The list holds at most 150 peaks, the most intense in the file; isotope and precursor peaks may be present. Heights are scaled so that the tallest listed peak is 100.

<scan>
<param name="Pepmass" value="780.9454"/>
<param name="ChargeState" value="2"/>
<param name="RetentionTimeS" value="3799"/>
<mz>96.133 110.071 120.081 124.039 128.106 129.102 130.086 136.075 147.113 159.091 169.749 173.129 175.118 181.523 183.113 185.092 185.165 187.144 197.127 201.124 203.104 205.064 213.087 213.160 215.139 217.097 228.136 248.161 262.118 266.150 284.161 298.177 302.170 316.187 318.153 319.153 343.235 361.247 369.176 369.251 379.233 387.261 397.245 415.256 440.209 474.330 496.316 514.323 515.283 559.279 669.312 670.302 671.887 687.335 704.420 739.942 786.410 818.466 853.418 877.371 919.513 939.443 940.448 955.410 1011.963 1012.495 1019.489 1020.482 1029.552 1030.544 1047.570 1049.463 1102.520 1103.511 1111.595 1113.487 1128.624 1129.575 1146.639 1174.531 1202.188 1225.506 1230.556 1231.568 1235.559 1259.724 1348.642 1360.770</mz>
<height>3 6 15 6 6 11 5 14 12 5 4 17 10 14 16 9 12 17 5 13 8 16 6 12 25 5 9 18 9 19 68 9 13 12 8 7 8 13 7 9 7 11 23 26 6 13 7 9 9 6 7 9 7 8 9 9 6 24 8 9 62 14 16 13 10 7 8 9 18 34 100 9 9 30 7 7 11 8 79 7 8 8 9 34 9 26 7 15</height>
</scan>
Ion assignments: 147.11 y1, 248.16 y2, 361.25 y3, 474.33 y4, 704.42 y6, 818.47 y7, 919.51 y8, 1047.57 y9, 1146.64 y10, 1259.72 y11, 1360.77 y12, 201.12 b2, 302.17 b3, 415.26 b4, 514.32 b5, 129.10 y1-H2O, 130.09 y1-NH3, 343.24 y3-H2O, 1029.55 y9-H2O, 1030.54 y9-NH3, 515.28 y9-H2O^2, 1128.62 y10-H2O, 671.89 y12-H2O^2, 183.11 b2-H2O, 284.16 b3-H2O, 397.25 b4-H2O, 496.32 b5-H2O, 173.13 a2, 387.26 a4, 185.09 int. TT-H2O, 185.17 int. LV-CO, 187.14 int. TL-CO, 197.13 int. TL-H2O, 203.10 int. TT, 213.16 int. LV, 215.14 int. TL, 228.14 int. VQ, 298.18 int. TTL-H2O, 316.19 int. TTL
Top candidate: VTTLVQTNTELITK
P(correct): 0.99
Chemical formula: C68H121N17O24
Mass error: -0.5 ppm
Intensity explained: 63%
Bond coverage: 11 of 13
Protein match: Trichohyalin, putative (TGME49_242790, S8GPD1)
Protein positions: 1037-1050
Measured neutral mass: 1559.876 Da

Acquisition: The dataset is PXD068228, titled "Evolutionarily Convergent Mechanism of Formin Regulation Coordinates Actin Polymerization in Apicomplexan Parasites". The sample analysed here came from Toxoplasma gondii ME49. Sample details: strain: ME49; extract: in-gel tryptic digest. Cleaved with trypsin. Tandem mass spectra were obtained on Orbitrap Eclipse.